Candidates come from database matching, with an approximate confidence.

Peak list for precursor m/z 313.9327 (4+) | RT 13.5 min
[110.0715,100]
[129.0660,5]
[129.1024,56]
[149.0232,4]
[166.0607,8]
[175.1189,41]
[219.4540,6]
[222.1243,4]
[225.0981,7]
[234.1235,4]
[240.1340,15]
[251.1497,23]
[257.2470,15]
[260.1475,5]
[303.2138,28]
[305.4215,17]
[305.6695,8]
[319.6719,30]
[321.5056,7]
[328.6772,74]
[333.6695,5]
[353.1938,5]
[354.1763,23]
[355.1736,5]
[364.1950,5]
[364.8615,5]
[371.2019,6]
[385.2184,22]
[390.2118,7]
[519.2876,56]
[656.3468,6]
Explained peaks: 175.12 (y(1) +R), 303.21 (y(2) +K), 519.29 (y(4) +SE), 260.15 (y(4)^2), 656.35 (y(5) +H), 328.68 (y(5)^2), 219.45 (y(5)^3), 385.22 (y(6)^2 +L), 371.20 (b(3) +KQN), 319.67 (y(5)-H2O^2), 240.13 (b(2)-NH3), 353.19 (b(3)-H2O), 354.18 (b(3)-NH3), 225.10 (int HS), 251.15 (int LH), 110.07 (Imm-H)
Top candidate: KQNLLHSEKR
Reliability: 99%
Close rivals: n/a
PTMs: none | Monoisotopic mass: 1251.7048 Da | Intensity explained: 74% | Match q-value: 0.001 | Neutral mass: 1251.702 Da | Order not shown by the fragments: K1-N3, S7-E8

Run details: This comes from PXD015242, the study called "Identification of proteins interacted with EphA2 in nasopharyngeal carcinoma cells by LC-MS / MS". Taxonomy: Homo sapiens. Experimental condition: strain: 5-8F nasopharyngeal carcinoma cell line; material: cell lysate; health: nasopharyngeal carcinoma; extract: anti-EphA2 co-immunoprecipitate, SDS-PAGE in-gel tryptic digest. The digesting enzyme was trypsin. Acquisition: HCD on Q Exactive.